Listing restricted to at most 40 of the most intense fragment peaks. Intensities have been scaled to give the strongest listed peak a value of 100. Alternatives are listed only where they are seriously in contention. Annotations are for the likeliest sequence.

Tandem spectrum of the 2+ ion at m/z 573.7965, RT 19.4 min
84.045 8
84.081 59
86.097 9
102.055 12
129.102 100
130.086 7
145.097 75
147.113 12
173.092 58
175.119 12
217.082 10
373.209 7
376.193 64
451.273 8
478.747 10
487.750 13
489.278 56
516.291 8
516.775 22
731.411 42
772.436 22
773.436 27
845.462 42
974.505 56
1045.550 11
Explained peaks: 175.119 y_1+ +R; 376.193 y_3+ +SN; 489.278 y_4+ +L; 731.411 y_5+ +K[+114.0429]; 845.462 y_6+ +N; 974.505 y_7+ +E; 487.750 y_7++; 1045.550 y_8+ +A; 173.092 b_2+ +TA; 478.747 y_7-H2O++; 145.097 a_2+; 84.045 Imm-E-H2O; 86.097 Imm-L/I; 102.055 Imm-E
Rank 1: TAENK[+114.0429]LSNR (99%)
Elemental formula: C45H79N17O18 | Mass error: -0.4 ppm | Explained intensity: 62% | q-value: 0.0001 | From protein: Exostosin-2 (Ext2, P70428) | Residues: 514-522 | Neutral mass: 1145.578 Da | Order not shown by the fragments: S7-N8

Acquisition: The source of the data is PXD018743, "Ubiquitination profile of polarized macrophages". The sample material stems from Mus musculus. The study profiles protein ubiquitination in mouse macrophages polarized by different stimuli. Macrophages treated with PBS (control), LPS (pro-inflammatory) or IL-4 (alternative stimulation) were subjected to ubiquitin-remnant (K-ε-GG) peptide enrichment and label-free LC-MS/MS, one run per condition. Sample details: material: macrophages; treatment: vehicle (PBS); extract: K-ε-GG ubiquitin remnant peptide enrichment. Protease used: trypsin. Acquired on Q Exactive with HCD.